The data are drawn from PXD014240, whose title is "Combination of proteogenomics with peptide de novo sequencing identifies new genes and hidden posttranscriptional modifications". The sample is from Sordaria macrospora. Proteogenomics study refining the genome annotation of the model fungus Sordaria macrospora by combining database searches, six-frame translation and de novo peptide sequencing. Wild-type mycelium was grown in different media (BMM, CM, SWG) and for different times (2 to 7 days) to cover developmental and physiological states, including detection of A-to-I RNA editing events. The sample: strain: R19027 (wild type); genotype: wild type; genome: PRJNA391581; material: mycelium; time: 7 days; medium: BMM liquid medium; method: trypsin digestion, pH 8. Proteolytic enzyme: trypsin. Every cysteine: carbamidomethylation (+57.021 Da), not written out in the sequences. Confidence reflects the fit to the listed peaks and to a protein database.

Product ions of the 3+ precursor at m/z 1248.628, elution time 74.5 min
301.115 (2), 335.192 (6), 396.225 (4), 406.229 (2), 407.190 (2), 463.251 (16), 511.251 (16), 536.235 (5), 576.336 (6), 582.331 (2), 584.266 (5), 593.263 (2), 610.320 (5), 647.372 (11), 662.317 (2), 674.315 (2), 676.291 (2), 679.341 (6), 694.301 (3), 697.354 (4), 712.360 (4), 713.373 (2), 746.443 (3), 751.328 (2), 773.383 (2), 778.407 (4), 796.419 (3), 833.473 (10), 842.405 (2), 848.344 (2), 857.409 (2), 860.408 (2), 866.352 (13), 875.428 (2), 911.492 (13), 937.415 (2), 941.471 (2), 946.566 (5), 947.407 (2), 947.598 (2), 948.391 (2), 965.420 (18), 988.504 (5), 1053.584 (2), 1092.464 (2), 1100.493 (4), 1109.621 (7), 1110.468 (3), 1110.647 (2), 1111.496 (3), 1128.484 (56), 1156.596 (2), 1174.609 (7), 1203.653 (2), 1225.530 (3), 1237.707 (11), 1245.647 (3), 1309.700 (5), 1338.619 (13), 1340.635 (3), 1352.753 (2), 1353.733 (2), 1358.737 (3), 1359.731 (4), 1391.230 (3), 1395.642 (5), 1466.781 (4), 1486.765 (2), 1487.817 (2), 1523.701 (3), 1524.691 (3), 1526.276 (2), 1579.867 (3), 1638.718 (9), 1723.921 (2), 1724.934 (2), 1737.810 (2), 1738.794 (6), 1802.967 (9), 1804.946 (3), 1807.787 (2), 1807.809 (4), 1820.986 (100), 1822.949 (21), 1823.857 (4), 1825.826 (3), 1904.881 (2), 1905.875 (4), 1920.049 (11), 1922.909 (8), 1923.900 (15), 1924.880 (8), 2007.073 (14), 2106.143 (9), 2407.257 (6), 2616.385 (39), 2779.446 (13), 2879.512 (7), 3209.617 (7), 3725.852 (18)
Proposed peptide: KDYEGTGDVYPLGQDVSVPGSLNDKYLSVAIGASTK (high, 99%)
Elemental formula: C165H259N41O58
Theoretical neutral mass: 3742.8578 Da
Bonds covered: 30 of 35
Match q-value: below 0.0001
Protein: APP protein (app, Q50JB7)
Protein positions: 16-51
Peak identities:
335.192: y3 +STK
406.229: y4 +A
463.251: y5 +G
576.336: y6 +I
647.372: y7 +A
746.443: y8 +V
833.473: y9 +S
946.566: y10 +L
1109.621: y11 +Y
1237.707: y12 +K
1352.753: y13 +D
1466.781: y14 +N
1579.867: y15 +L
1723.921: y17 +GS
1820.986: y18 +P
1920.049: y19 +V
2007.073: y20 +S
2106.143: y21 +V
1053.584: y21^2
2616.385: y26
2779.446: y27 +Y
407.190: b3 +KDY
536.235: b4 +E
593.263: b5 +G
694.301: b6 +T
751.328: b7 +G
866.352: b8 +D
965.420: b9 +V
1128.484: b10 +Y
1225.530: b11 +P
1338.619: b12 +L
1395.642: b13 +G
1523.701: b14 +Q
1638.718: b15 +D
1737.810: b16 +V
1923.900: b18 +SV
1802.967: y18-18
676.291: b6-18
848.344: b8-18
947.407: b9-18
948.391: b9-17
1110.468: b10-18
1807.809: b17-17
1905.875: b18-18
1100.493: a10
301.115: internal GQD
396.225: internal PLGQ
511.251: internal PLGQD
584.266: internal PGSLND
610.320: internal PLGQDV
1724.934: y17 isotope